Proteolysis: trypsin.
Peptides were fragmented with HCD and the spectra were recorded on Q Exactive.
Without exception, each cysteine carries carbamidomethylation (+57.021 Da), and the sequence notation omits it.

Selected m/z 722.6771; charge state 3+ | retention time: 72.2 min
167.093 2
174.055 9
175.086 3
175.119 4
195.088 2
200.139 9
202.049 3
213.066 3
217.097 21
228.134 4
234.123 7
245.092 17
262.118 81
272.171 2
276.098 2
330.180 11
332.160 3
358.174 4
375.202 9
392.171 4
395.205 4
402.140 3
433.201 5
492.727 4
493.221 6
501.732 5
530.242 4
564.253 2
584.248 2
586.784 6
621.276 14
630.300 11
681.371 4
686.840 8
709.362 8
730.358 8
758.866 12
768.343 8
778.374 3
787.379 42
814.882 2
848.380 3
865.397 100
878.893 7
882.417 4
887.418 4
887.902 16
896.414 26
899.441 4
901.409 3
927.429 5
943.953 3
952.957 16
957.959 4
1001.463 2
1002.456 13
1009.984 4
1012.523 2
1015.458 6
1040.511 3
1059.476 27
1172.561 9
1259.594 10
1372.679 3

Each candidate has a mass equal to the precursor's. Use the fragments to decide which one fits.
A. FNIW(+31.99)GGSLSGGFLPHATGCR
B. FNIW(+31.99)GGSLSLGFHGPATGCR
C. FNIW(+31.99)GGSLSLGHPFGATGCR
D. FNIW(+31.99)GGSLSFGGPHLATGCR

C, which is FNIW(+31.99)GGSLSLGHPFGATGCR.

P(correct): 0.90
Fragment matches: internal-GH-CO (167.093); y_1 (175.119); internal-GH (195.088); internal-NI-CO (200.139); internal-NI (228.134); a_2 (234.123); b_2-NH3 (245.092); b_2 (262.118); internal-W(+31.99)G (276.098); internal-IW(+31.99) (332.160); b_3-NH3 (358.174); b_3 (375.202); y_3 (392.171); internal-SLGH (395.205); y_8(2+) (433.201); y_9-H2O(2+) (492.727); y_4 (493.221); y_9(2+) (501.732); y_10(2+) (530.242); y_5 (564.253); y_11(2+) (586.784); y_6 (621.276); y_12(2+) (630.300); y_13(2+) (686.840); y_14(2+) (730.358); y_15(2+) (758.866); y_7 (768.343); y_16-H2O(2+) (778.374); y_16(2+) (787.379); y_8 (865.397); y_17-NH3(2+) (887.902); y_17(2+) (896.414); y_18-H2O(2+) (943.953); y_18(2+) (952.957); y_19-NH3(2+) (1001.463); y_9 (1002.456); y_19(2+) (1009.984); y_10 (1059.476); y_11 (1172.561); y_12 (1259.594); y_13 (1372.679)